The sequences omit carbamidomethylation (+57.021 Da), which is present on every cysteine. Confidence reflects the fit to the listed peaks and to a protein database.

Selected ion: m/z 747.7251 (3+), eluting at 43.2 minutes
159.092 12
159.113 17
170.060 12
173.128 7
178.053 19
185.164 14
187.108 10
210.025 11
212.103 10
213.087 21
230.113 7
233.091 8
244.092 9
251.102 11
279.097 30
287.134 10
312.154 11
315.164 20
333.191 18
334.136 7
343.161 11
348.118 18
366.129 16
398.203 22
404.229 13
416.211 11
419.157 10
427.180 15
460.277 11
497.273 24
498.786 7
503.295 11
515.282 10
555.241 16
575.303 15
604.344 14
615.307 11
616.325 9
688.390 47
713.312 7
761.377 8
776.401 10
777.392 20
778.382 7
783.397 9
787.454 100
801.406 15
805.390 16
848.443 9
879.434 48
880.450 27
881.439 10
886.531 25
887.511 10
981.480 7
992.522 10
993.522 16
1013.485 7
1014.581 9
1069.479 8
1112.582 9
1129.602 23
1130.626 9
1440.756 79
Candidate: SVQTVTGQPDVDQVVLDEAIK
Chance of being right: 0.99
Modified residues: none | Elemental formula: C96H161N25O36 | Monoisotopic mass: 2240.1536 Da | Error: -0.1 ppm | Bond coverage: 14 of 20 | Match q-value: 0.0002 | Measured neutral mass: 2240.153 Da | Residues the ladder does not order: S1-V2, G7-Q8, P9-D10, E18-K21
Fragment matches: y7 787.454, y13 1440.756, y6 688.390, b9-H2O 880.450, y8 886.531, b5-H2O 497.273, y10 1129.602, b4-H2O 398.203, PD internal 213.087, b3 315.164, a2 159.113, PDVDQ internal 555.241, y5 575.303, PDVD internal 427.180, b8 801.406, PDV internal 312.154, b4 416.211, y4 460.277, VDQ internal 343.161, QT-H2O internal 212.103, b2 187.108, b9-NH3 881.439, TGQ internal 287.134, b5 515.282, y14-NH3^2 776.401, DQ internal 244.092, b8-H2O 783.397, y9 1014.581, y10-NH3 1112.582, b6 616.325, b10 1013.485, y9-H2O^2 498.786, QT internal 230.113

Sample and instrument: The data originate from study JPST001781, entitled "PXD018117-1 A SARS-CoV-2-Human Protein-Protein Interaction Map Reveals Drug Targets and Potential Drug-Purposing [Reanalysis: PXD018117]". The peptides come from proteins digested with trypsin. Instrument = Q Exactive Plus.